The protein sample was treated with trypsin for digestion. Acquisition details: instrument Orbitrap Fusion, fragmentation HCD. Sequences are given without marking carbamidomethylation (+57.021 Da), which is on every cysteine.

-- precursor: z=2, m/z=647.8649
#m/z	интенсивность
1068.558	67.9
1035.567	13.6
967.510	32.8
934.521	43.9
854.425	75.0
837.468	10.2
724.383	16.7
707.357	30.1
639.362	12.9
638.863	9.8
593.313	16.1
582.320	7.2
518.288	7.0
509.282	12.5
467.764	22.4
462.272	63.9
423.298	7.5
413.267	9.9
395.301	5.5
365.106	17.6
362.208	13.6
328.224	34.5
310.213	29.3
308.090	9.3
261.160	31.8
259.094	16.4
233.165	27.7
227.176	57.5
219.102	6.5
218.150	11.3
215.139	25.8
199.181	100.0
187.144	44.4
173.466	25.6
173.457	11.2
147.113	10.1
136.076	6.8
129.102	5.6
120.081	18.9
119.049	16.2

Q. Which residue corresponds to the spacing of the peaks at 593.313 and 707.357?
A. Peak-to-peak difference 114.044; matches asparagine (N), residue mass 114.043.

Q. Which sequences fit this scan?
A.
1. LLTLFNMPFAK 99%

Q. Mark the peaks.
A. y1 = 147.113, y2 = 218.150, y4 = 462.272, y5 = 593.313, y6 = 707.357, y7 = 854.425, y8 = 967.510, y9 = 1068.558, b2 = 227.176, b3 = 328.224, y1-H2O = 129.102, y10-H2O^2 = 582.320, b3-H2O = 310.213, b4-H2O = 423.298, a2 = 199.181, precursor-H2O^2 = 638.863, int(LT-CO) = 187.144, int(LT) = 215.139, int(LF-CO) = 233.165, int(LF) = 261.160, int(TLF) = 362.208, immonium F = 120.081, precursor-H2O^2 M+1 = 639.362

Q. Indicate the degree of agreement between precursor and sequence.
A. Referenced to the computed m/z of 647.8650, the error is -0.2 ppm.

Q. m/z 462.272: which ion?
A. m/z 462.272 is due to y4, that is, the last 4 residues (PFAK), charge 1+.

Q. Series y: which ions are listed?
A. y1, y2, y4, y5, y6, y7, y8 and y9.

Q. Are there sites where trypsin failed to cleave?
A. The peptide contains none.